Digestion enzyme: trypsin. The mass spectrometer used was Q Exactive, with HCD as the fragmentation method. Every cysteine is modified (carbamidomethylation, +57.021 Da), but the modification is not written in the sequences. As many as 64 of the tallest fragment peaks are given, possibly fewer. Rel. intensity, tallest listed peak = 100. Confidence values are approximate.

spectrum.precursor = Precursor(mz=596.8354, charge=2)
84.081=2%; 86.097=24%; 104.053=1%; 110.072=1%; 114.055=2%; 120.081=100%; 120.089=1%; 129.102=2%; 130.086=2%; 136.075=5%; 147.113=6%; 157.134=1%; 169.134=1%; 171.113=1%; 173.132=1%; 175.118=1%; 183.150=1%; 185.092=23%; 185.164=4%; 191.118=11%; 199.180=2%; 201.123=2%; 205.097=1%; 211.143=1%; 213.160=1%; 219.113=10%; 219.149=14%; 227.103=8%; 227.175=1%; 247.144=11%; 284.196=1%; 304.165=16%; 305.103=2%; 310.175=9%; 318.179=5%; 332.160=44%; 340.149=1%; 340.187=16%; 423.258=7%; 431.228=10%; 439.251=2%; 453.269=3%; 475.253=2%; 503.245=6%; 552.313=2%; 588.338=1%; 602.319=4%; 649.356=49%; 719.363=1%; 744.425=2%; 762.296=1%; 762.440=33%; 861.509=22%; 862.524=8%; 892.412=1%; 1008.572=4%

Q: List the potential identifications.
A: (ac)-AAFVLPELYK (high)

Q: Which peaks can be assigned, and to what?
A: [(84.081, "Imm-K-NH3"), (86.097, "Imm-L/I"), (114.055, "b1"), (120.081, "Imm-F"), (129.102, "y1-H2O"), (130.086, "y1-NH3"), (136.075, "Imm-Y"), (147.113, "y1"), (183.150, "internal LP-CO"), (185.092, "b2"), (185.164, "internal VL-CO"), (191.118, "internal AF-CO"), (211.143, "internal LP"), (213.160, "internal VL"), (219.113, "internal AF"), (219.149, "internal FV-CO"), (227.103, "internal PE"), (247.144, "internal FV"), (304.165, "a3"), (310.175, "y2"), (318.179, "internal AFV"), (332.160, "b3"), (340.187, "internal LPE"), (423.258, "y3"), (431.228, "b4"), (453.269, "internal LPEL"), (649.356, "y5"), (744.425, "y6-H2O"), (762.440, "y6"), (861.509, "y7"), (1008.572, "y8")]

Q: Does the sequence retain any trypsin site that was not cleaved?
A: No.